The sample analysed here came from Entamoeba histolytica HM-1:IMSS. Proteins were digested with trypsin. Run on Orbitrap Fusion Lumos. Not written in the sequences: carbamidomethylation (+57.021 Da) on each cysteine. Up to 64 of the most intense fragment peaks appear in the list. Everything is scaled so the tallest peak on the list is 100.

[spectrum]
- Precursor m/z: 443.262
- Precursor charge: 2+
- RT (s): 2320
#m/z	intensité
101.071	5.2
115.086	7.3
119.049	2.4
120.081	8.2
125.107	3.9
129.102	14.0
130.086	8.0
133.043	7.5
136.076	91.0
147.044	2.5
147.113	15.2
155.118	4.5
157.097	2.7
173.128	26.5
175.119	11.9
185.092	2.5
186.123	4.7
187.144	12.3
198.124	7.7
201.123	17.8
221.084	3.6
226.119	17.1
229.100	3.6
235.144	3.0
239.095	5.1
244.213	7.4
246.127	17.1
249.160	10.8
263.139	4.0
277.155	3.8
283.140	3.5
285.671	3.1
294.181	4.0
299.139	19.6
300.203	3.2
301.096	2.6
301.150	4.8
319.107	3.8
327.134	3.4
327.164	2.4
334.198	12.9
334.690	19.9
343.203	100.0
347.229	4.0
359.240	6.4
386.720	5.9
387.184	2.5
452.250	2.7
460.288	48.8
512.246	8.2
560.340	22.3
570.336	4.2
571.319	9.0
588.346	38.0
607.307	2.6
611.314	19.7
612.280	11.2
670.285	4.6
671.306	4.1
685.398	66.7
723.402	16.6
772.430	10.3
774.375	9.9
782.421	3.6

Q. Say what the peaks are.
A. 175.119 (y1); 359.240 (y3); 460.288 (y4); 588.346 (y5); 685.398 (y6); 343.203 (y6^2); 772.430 (y7); 386.720 (y7^2); 201.123 (b2); 570.336 (y5-18); 571.319 (y5-17); 285.671 (y5-18^2); 334.198 (y6-18^2); 334.690 (y6-17^2); 173.128 (a2); 157.097 (internal-SP-28); 185.092 (internal-SP); 198.124 (internal-PQ-28); 226.119 (internal-PQ); 283.140 (internal-QTA-18); 301.150 (internal-QTA); 327.164 (internal-PQT); 101.071 (Q immonium)

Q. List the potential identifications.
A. LSPQTALR (confidence 99%)

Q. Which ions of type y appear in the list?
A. y1, y3, y4, y5, y6 and y7.

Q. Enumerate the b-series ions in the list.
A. b2.